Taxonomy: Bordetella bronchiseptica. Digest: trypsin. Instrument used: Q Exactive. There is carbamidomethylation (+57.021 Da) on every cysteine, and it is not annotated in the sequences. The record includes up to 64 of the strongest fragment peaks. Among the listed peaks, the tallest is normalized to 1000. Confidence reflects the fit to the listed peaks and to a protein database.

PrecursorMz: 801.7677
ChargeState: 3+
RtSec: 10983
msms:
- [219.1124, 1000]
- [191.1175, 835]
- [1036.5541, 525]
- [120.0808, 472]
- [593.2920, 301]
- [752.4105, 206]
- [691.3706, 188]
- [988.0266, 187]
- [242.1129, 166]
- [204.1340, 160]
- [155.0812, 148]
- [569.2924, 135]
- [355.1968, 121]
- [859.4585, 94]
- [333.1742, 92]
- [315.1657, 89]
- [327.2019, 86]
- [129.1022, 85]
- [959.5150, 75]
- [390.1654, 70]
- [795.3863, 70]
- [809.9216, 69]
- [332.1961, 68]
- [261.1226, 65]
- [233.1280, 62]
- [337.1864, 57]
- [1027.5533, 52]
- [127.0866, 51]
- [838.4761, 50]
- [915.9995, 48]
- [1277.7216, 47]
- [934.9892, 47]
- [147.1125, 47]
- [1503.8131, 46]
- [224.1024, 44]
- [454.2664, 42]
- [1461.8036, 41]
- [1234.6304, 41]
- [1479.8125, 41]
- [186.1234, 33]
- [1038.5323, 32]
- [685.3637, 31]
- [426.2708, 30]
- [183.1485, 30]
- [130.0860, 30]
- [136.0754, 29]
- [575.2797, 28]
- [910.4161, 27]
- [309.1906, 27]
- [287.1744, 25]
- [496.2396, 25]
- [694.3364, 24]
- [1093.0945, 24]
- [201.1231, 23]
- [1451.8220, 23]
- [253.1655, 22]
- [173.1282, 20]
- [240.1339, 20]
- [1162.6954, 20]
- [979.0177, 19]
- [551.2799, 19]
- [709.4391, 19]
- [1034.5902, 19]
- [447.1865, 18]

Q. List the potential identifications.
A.
1. AFLPGSLVDLRPVKDTTPYEGK: 99%

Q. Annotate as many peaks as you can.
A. F immonium = 120.0808, int PG-CO = 127.0866, y1-H2O = 129.1022, y1-NH3 = 130.0860, Y immonium = 136.0754, y1 = 147.1125, int PG = 155.0812, int SL-CO = 173.1282, y2-H2O = 186.1234, a2 = 191.1175, int SL = 201.1231, y2 = 204.1340, b2 = 219.1124, int PGS-H2O = 224.1024, int PY-CO = 233.1280, int PGS = 242.1129, int PY = 261.1226, y3-H2O = 315.1657, b3 = 332.1961, y3 = 333.1742, int LPGS = 355.1968, int PYE = 390.1654, int PYEG = 447.1865, int PGSLV = 454.2664, y4 = 496.2396, y10 2+ = 569.2924, y5-H2O = 575.2797, y5 = 593.2920, y19 3+ = 691.3706, y6 = 694.3364, y13 2+ = 752.4105, y7 = 795.3863, y14 2+ = 809.9216, y15 2+ = 859.4585, y8 = 910.4161, y16 2+ = 915.9995, y17 2+ = 959.5150, y18-H2O 2+ = 979.0177, y18 2+ = 988.0266, b19-NH3 2+ = 1027.5533, y19 2+ = 1036.5541, y20 2+ = 1093.0945, y11 = 1234.6304, y13 = 1503.8131